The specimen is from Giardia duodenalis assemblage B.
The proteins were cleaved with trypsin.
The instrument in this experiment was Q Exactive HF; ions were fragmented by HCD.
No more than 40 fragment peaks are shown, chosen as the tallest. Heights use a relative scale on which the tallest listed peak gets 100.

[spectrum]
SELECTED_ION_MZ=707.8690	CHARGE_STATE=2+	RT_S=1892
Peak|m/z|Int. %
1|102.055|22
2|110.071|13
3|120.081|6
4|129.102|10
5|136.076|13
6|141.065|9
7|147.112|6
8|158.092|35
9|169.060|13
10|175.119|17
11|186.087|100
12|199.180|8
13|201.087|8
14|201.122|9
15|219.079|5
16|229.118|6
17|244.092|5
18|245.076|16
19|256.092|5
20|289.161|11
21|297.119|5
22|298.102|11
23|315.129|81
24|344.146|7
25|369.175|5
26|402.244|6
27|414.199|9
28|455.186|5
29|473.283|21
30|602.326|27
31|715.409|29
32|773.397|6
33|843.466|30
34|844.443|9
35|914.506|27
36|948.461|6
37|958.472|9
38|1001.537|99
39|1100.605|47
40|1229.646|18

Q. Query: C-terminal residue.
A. Arginine (R).

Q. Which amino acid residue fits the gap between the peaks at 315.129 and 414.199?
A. Taking the difference yields 99.070, in agreement with valine (V), residue mass 99.068.

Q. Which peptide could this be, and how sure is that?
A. {"NAEVSAQIEALNR": "99%"}

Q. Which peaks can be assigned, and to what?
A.
175.119,y1
289.161,y2
402.244,y3
473.283,y4
602.326,y5
715.409,y6
843.466,y7
914.506,y8
1001.537,y9
1100.605,y10
1229.646,y11
186.087,b2
315.129,b3
414.199,b4
169.060,b2-NH3
297.119,b3-H2O
298.102,b3-NH3
158.092,a2
201.087,internal AE
201.122,internal EV-CO
229.118,internal EV
102.055,imm. E

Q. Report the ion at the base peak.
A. m/z 186.087: b2, the first 2 residues (NA), charge 1+.

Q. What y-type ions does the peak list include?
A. y1, y2, y3, y4, y5, y6, y7, y8, y9, y10 and y11.

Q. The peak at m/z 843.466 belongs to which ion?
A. m/z 843.466, ion y7, the last 7 residues (QIEALNR), charge 1+.

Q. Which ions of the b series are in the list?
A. b2, b3 and b4.